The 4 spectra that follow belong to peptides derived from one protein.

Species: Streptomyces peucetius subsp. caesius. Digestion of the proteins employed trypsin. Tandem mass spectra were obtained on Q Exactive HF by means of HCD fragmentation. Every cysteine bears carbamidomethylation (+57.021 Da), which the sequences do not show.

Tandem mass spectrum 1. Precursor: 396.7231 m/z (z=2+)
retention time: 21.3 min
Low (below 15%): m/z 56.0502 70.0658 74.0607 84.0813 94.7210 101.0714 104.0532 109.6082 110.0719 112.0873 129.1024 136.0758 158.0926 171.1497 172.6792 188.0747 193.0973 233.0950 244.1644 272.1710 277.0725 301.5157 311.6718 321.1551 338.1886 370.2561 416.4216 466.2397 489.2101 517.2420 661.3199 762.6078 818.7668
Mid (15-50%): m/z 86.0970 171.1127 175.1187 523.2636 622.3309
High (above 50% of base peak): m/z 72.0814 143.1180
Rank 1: AVVGQYR (0.99)
Fragment assignments:
- a2, 143.1180
- imm V, 72.0814
- b2, 171.1127
- y4, 523.2636
- y5, 622.3309
- y1, 175.1187
- y2-NH3, 321.1551
- imm Y, 136.0758
- y3, 466.2397
- y1-NH3, 158.0926
- y5++, 311.6718
- imm Q, 101.0714
- imm R-NH3, 112.0873

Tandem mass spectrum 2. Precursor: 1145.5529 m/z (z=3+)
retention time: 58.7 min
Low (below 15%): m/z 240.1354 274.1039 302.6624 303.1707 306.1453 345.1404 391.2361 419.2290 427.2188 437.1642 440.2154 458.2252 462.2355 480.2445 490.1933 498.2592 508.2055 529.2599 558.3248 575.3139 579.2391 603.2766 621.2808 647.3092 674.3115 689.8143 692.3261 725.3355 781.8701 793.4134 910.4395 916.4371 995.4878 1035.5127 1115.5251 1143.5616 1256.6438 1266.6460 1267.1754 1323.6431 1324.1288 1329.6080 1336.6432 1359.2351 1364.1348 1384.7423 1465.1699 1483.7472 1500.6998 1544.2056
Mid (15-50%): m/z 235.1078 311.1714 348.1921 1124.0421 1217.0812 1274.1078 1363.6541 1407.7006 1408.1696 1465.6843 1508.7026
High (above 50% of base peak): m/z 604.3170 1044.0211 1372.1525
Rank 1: LAYASDAPVNWCPGLGTVLANEEVTSDGRSER (0.99)
Fragment assignments:
- y25++, 1372.1525
- y20++, 1044.0211
- y5, 604.3170
- y21++, 1124.0421
- b3, 348.1921
- y26++, 1407.7006
- y22++, 1217.0812
- internal AY, 235.1078
- y25-NH3++, 1363.6541
- y23++, 1274.1078
- internal PVN, 311.1714
- y28++, 1508.7026
- b6, 621.2808
- internal YASD, 437.1642
- y17++, 910.4395
- y24++, 1323.6431
- b6-H2O, 603.2766
- b7, 692.3261
- y13++, 725.3355
- y14++, 781.8701
- internal ASD, 274.1039
- y5++, 302.6624
- y29++, 1544.2056
- b7-H2O, 674.3115
- internal ASDA, 345.1404
- y20-NH3++, 1035.5127
- b4, 419.2290
- y19++, 995.4878
- internal AYA, 306.1453
- y12++, 689.8143
- y21-NH3++, 1115.5251
- a4, 391.2361
- y27++, 1465.1699

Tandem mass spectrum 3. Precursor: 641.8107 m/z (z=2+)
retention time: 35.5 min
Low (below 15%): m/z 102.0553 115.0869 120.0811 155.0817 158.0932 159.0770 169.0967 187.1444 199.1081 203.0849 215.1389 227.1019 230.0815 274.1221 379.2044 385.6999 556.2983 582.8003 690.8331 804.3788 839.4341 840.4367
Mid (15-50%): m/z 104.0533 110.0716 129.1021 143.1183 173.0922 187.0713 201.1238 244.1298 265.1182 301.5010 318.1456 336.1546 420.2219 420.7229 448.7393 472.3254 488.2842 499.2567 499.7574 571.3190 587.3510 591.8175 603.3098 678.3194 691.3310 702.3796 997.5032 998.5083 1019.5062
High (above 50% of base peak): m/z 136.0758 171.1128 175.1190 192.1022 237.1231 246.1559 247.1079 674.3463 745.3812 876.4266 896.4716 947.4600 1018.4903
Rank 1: YTAAMAADIEAR (0.99)
Fragment assignments:
- imm Y, 136.0758
- y7, 745.3812
- y1, 175.1190
- b2-H2O, 247.1079
- y8, 876.4266
- y10, 1018.4903
- y2, 246.1559
- y9, 947.4600
- a2, 237.1231
- y6, 674.3463
- b3-H2O, 318.1456
- y4, 488.2842
- y5, 603.3098
- internal TAA, 244.1298
- internal TA, 173.0922
- b3, 336.1546
- b2, 265.1182
- imm M, 104.0533
- internal AD, 187.0713
- imm E, 102.0553
- y1-NH3, 158.0932
- internal AD-CO, 159.0770
- internal TA-H2O, 155.0817
- internal AM, 203.0849
- internal AAM, 274.1221
Likely also present: VALTGHDDILAR (2+), giving b2 171.1128, y4 472.3254, y5 587.3510, y6 702.3796, y7 839.4341, y9 997.5032

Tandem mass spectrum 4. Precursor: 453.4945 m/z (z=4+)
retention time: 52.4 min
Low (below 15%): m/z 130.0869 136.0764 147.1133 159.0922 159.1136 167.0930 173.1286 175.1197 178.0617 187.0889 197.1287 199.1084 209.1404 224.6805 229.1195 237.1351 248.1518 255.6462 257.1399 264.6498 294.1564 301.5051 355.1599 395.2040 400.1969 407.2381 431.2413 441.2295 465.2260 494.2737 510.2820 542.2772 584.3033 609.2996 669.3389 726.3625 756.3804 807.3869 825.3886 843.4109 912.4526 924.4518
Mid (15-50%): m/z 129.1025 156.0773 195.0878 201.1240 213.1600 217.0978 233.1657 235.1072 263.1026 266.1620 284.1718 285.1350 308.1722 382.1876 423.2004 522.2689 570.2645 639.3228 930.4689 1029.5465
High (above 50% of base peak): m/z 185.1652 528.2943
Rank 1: VLFDLGHVSSVEPFHK (0.99)
Fragment assignments:
- a2, 185.1652
- y4, 528.2943
- y8, 930.4689
- y2, 284.1718
- y2-H2O, 266.1620
- b2, 213.1600
- internal DLGH, 423.2004
- y1-H2O, 129.1025
- internal LGH, 308.1722
- internal PFH, 382.1876
- y5-H2O, 639.3228
- y9, 1029.5465
- internal GHV, 294.1564
- y3, 431.2413
- y1, 147.1133
- y1-NH3, 130.0869
- y4++, 264.6498
- y4-H2O, 510.2820
- internal LGHV, 407.2381
- y8-H2O, 912.4526
- y13++, 726.3625

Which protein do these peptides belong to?
Leucine--tRNA ligase (leuS, A0ABY6I516).

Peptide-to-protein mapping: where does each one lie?
YTAAMAADIEAR (16-27), LAYASDAPVNWCPGLGTVLANEEVTSDGRSER (220-251), VLFDLGHVSSVEPFHK (661-676), AVVGQYR (764-770).

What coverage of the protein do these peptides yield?
They account for 67 of the protein's 950 residues (7%).